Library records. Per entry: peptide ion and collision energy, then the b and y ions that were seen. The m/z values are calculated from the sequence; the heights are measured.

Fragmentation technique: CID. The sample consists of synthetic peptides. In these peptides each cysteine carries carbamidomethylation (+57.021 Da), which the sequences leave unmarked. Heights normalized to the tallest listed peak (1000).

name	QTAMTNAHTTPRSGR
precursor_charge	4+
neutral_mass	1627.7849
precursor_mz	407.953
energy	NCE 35
159.096 / 2 "y4+++"
175.119 / 15 "y1"
191.447 / 1 "y5+++"
225.130 / 3 "y6+++"
230.114 / 15 "b2"
232.140 / 29 "y2"
238.140 / 24 "y4++"
258.812 / 3 "y7+++"
286.667 / 16 "y5++"
301.151 / 11 "b3"
304.498 / 173 "y8+++"
319.172 / 11 "y3"
328.177 / 113 "y9+++"
337.191 / 41 "y6++"
366.192 / 158 "y10+++"
387.714 / 202 "y7++"
399.874 / 1000 "y11+++"
428.193 / 5 "b8++"
432.191 / 13 "b4"
437.547 / 56 "b12+++"
443.554 / 329 "y12+++"
456.244 / 306 "y8++"
466.558 / 31 "b13+++"
467.233 / 354 "y13+++"
475.274 / 11 "y4"
491.762 / 172 "y9++"
529.240 / 9 "b10++"
533.239 / 70 "b5"
548.784 / 40 "y10++"
577.767 / 1 "b11++"
599.308 / 42 "y11++"
647.282 / 3 "b6"
664.828 / 8 "y12++"
673.374 / 4 "y6"
699.333 / 1 "b13++"
700.347 / 45 "y13++"
718.319 / 1 "b7"
727.844 / 2 "b14++"
750.870 / 1 "y14++"
774.422 / 1 "y7"
$$$$

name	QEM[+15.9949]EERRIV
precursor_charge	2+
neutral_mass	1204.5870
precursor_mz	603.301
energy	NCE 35
231.170 / 14 "y2"
258.108 / 72 "b2"
272.190 / 106 "y4++"
336.711 / 125 "y5++"
387.271 / 111 "y3"
401.233 / 19 "y6++"
405.144 / 40 "b3"
474.750 / 405 "y7++"
488.219 / 309 "b7++"
534.186 / 73 "b4"
539.271 / 62 "y8++"
543.373 / 1000 "y4"
544.761 / 416 "b8++"
663.229 / 215 "b5"
672.415 / 103 "y5"
801.458 / 41 "y6"
819.330 / 102 "b6"
$$$$

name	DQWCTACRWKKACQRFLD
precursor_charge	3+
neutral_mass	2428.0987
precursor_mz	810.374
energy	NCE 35
244.093 / 77 "b2"
247.129 / 6 "y2"
394.197 / 5 "y3"
430.172 / 80 "b3"
455.216 / 7 "y7++"
519.263 / 244 "y8++"
539.713 / 27 "b8++"
550.298 / 45 "y4"
583.311 / 33 "y9++"
590.203 / 34 "b4"
632.753 / 48 "b9++"
678.357 / 100 "y5"
691.250 / 105 "b5"
696.800 / 58 "b10++"
754.401 / 205 "y11++"
760.848 / 502 "b11++"
762.288 / 77 "b6"
796.366 / 165 "b12++"
834.417 / 108 "y12++"
838.388 / 223 "y6"
869.935 / 261 "y13++"
876.382 / 71 "b13++"
909.425 / 662 "y7"
920.459 / 507 "y14++"
922.318 / 113 "b7"
940.411 / 51 "b14++"
1000.474 / 1000 "y15++"
1018.462 / 79 "b15++"
1037.520 / 457 "y8"
1078.419 / 99 "b8"
1093.514 / 907 "y16++"
1148.538 / 37 "b17++"
1157.543 / 2 "y17++"
1165.615 / 69 "y9"
1264.499 / 117 "b9"
1351.694 / 19 "y10"
1392.594 / 103 "b10"
1520.689 / 2 "b11"
1591.726 / 3 "b12"
$$$$

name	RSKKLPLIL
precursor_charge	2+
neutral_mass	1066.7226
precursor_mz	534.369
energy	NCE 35
244.140 / 4 "b2"
245.186 / 25 "y2"
307.211 / 4 "b5++"
348.755 / 1 "y6++"
355.737 / 21 "b6++"
358.270 / 9 "y3"
372.235 / 16 "b3"
412.279 / 170 "b7++"
455.323 / 232 "y4"
456.318 / 33 "y8++"
468.821 / 1000 "b8++"
500.330 / 25 "b4"
568.407 / 10 "y5"
613.414 / 111 "b5"
696.502 / 4 "y6"
710.467 / 9 "b6"
823.551 / 48 "b7"
824.597 / 33 "y7"
911.629 / 14 "y8"
936.635 / 18 "b8"
$$$$

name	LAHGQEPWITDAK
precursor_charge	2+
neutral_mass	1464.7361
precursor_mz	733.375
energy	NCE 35
218.150 / 51 "y2"
322.187 / 123 "b3"
333.177 / 33 "y3"
367.185 / 15 "b7++"
367.198 / 15 "y6++"
379.209 / 38 "b4"
434.225 / 140 "y4"
460.225 / 7 "b8++"
480.245 / 3 "y8++"
507.267 / 94 "b5"
516.767 / 23 "b9++"
547.309 / 53 "y5"
567.291 / 15 "b10++"
636.310 / 274 "b6"
641.315 / 1000 "y11++"
660.323 / 64 "b12++"
676.833 / 137 "y12++"
830.441 / 398 "y7"
919.442 / 52 "b8"
959.483 / 130 "y8"
1032.526 / 163 "b9"
1087.542 / 76 "y9"
1133.574 / 30 "b10"
1144.563 / 441 "y10"
1248.601 / 166 "b11"
1281.622 / 18 "y11"
1319.638 / 66 "b12"
1352.659 / 2 "y12"
$$$$

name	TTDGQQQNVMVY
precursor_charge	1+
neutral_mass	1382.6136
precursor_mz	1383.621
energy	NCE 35
412.190 / 2 "y3"
503.210 / 6 "b5"
625.301 / 4 "y5"
631.268 / 24 "b6"
753.360 / 55 "y6"
759.327 / 50 "b7"
873.370 / 49 "b8"
881.419 / 25 "y7"
972.438 / 413 "b9"
1009.477 / 5 "y8"
1066.499 / 8 "y9"
1103.479 / 273 "b10"
1181.526 / 14 "y10"
1202.547 / 1000 "b11"
$$$$

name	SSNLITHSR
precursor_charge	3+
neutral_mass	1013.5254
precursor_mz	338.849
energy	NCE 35
175.071 / 217 "b2"
175.119 / 217 "y1"
200.109 / 49 "y3++"
250.632 / 65 "y4++"
262.151 / 23 "y2"
289.114 / 32 "b3"
307.174 / 138 "y5++"
363.716 / 180 "y6++"
377.198 / 9 "b7++"
399.210 / 68 "y3"
402.198 / 70 "b4"
420.714 / 1000 "b8++"
420.738 / 1000 "y7++"
464.254 / 181 "y8++"
500.258 / 82 "y4"
515.282 / 11 "b5"
613.342 / 42 "y5"
726.426 / 1 "y6"
$$$$

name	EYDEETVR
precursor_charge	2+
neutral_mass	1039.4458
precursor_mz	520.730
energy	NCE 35
175.119 / 330 "y1"
274.187 / 381 "y2"
293.113 / 44 "b2"
317.164 / 8 "y5++"
374.677 / 223 "y6++"
375.235 / 1000 "y3"
408.140 / 16 "b3"
456.209 / 14 "y7++"
504.278 / 937 "y4"
537.183 / 10 "b4"
633.320 / 238 "y5"
666.225 / 17 "b5"
748.347 / 290 "y6"
767.273 / 10 "b6"
866.341 / 11 "b7"
911.411 / 7 "y7"
$$$$

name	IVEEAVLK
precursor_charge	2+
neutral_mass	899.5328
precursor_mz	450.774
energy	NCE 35
147.113 / 6 "y1"
213.160 / 260 "b2"
260.197 / 15 "y2"
280.176 / 1 "y5++"
342.202 / 21 "b3"
344.697 / 2 "y6++"
359.265 / 8 "y3"
394.232 / 28 "y7++"
430.302 / 15 "y4"
471.245 / 5 "b4"
542.282 / 9 "b5"
559.345 / 55 "y5"
641.350 / 14 "b6"
688.388 / 1000 "y6"
754.435 / 21 "b7"
787.456 / 73 "y7"
$$$$

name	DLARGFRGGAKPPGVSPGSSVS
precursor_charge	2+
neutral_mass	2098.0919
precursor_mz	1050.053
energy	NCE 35
300.155 / 1 "b3"
379.182 / 1 "y4"
436.204 / 1 "y5"
456.257 / 17 "b4"
513.278 / 5 "b5"
533.257 / 35 "y6"
565.315 / 1 "b11++"
585.312 / 2 "y13++"
613.822 / 1 "y14++"
620.289 / 19 "y7"
642.333 / 5 "y15++"
660.346 / 10 "b6"
662.368 / 6 "b13++"
690.878 / 6 "b14++"
719.357 / 4 "y8"
720.384 / 3 "y16++"
740.413 / 23 "b15++"
776.378 / 13 "y9"
783.929 / 24 "b16++"
793.918 / 6 "y17++"
816.448 / 28 "b7"
822.429 / 9 "y18++"
832.455 / 5 "b17++"
860.966 / 16 "b18++"
873.431 / 31 "y10"
873.469 / 31 "b8"
900.479 / 19 "y19++"
904.482 / 17 "b19++"
930.490 / 24 "b9"
935.998 / 29 "y20++"
947.998 / 14 "b20++"
970.484 / 297 "y11"
992.540 / 1000 "y21++"
997.532 / 193 "b21++"
1001.528 / 42 "b10"
1098.579 / 17 "y12"
1129.623 / 81 "b11"
1169.616 / 5 "y13"
1226.638 / 12 "y14"
1226.675 / 12 "b12"
1283.659 / 33 "y15"
1323.728 / 2 "b13"
1380.750 / 3 "b14"
1439.760 / 8 "y16"
1479.818 / 5 "b15"
1566.850 / 1 "b16"
1586.828 / 4 "y17"
1643.850 / 31 "y18"
1799.951 / 1 "y19"
1807.956 / 1 "b19"
1870.988 / 1 "y20"
$$$$

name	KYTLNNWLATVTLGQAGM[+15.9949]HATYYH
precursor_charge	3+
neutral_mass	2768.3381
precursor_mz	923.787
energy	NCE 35
292.129 / 117 "y4++"
292.166 / 117 "b2"
319.140 / 444 "y2"
393.213 / 77 "b3"
396.177 / 123 "y6++"
469.695 / 89 "y7++"
482.203 / 584 "y3"
498.206 / 138 "y8++"
506.297 / 160 "b4"
517.277 / 76 "b8++"
533.724 / 341 "y9++"
552.795 / 77 "b9++"
583.251 / 599 "y4"
597.753 / 136 "y10++"
603.319 / 371 "b10++"
620.340 / 189 "b5"
626.264 / 666 "y11++"
654.288 / 554 "y5"
682.806 / 413 "y12++"
703.377 / 548 "b12++"
733.330 / 716 "y13++"
734.383 / 396 "b6"
782.864 / 337 "y14++"
788.430 / 286 "b14++"
791.347 / 854 "y6"
833.388 / 577 "y15++"
852.459 / 251 "b15++"
868.907 / 555 "y16++"
887.978 / 1000 "b16++"
916.489 / 52 "b17++"
925.449 / 41 "y17++"
$$$$

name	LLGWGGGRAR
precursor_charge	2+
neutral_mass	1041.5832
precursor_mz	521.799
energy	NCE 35
175.119 / 144 "y1"
227.175 / 133 "b2"
246.156 / 94 "y2"
258.654 / 23 "y5++"
284.197 / 92 "b3"
287.164 / 28 "y6++"
380.204 / 103 "y7++"
399.224 / 62 "b8++"
402.257 / 28 "y3"
408.715 / 449 "y8++"
434.743 / 24 "b9++"
459.279 / 32 "y4"
465.257 / 1000 "y9++"
470.276 / 111 "b4"
516.300 / 81 "y5"
527.298 / 103 "b5"
573.322 / 186 "y6"
584.319 / 20 "b6"
641.341 / 29 "b7"
759.401 / 26 "y7"
797.442 / 161 "b8"
816.422 / 183 "y8"
868.479 / 159 "b9"
929.506 / 6 "y9"
$$$$